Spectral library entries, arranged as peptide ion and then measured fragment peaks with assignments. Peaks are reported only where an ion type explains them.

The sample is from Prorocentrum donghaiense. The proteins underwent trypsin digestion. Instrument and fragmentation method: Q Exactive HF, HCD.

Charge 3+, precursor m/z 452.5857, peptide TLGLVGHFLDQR
101.071;14 imm(Q),110.071;22 imm(H),120.081;36 imm(F),143.118;22 internal-LG-CO,158.092;3 y1-NH3
167.093;4 internal-GH-CO,171.113;10 internal-LG,175.119;14 y1,185.164;8 internal-LV-CO,187.144;100 a2
195.087;10 internal-GH,197.128;6 b2-H2O,213.159;3 internal-LV,215.139;16 b2,244.165;3 a3
285.134;2 internal-HF,286.151;5 y2-NH3,294.153;3 internal-VGH,303.177;50 y2,342.156;3 internal-GHF
418.202;3 y3,513.242;3 internal-HFLD,531.289;6 y4,678.355;15 y5,815.411;4 y6
872.436;13 y7,971.508;4 y8
Assignment confidence: almost certain

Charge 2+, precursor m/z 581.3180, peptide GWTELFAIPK
102.055;3 imm(E),120.081;41 imm(F),129.102;25 y1-H2O,130.086;7 y1-NH3,147.113;20 y1
157.133;2 internal-AI-CO,159.091;15 imm(W),185.127;3 internal-AI,203.102;7 internal-TE-CO,213.086;6 internal-TE-H2O
216.113;52 a2,219.112;4 internal-FA,226.155;20 y2-H2O,231.097;10 internal-TE,233.164;5 internal-LF-CO
244.107;45 b2,244.165;100 y2,261.159;5 internal-LF,326.169;5 internal-TEL-H2O,332.196;11 internal-LFA
344.183;6 internal-TEL,357.249;9 y3,372.191;3 internal-ELF-H2O,390.202;3 internal-ELF,428.285;5 y4
461.236;6 internal-ELFA,575.354;9 y5,688.443;9 y6,817.477;6 y7,918.527;11 y8
Assignment confidence: almost certain

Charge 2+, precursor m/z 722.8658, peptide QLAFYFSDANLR
101.071;9 a1,120.081;100 imm(F),136.075;28 imm(Y),157.133;3 internal-LA-CO,158.092;8 y1-NH3
175.119;21 y1,185.128;3 internal-LA,186.087;3 internal-AN,191.117;3 internal-AF-CO,214.155;31 a2
219.112;2 internal-AF,224.138;17 b2-H2O,225.122;4 b2-NH3,242.149;27 b2,288.204;3 y2
295.175;12 b3-H2O,296.160;13 b3-NH3,313.186;21 b3,382.178;3 internal-AFY,443.229;5 b4-NH3
473.283;21 y4,588.300;3 y5,675.345;22 y6,805.383;2 y7-NH3,822.405;33 y7
985.467;27 y8,1132.527;17 y9,1203.577;29 y10
Assignment confidence: almost certain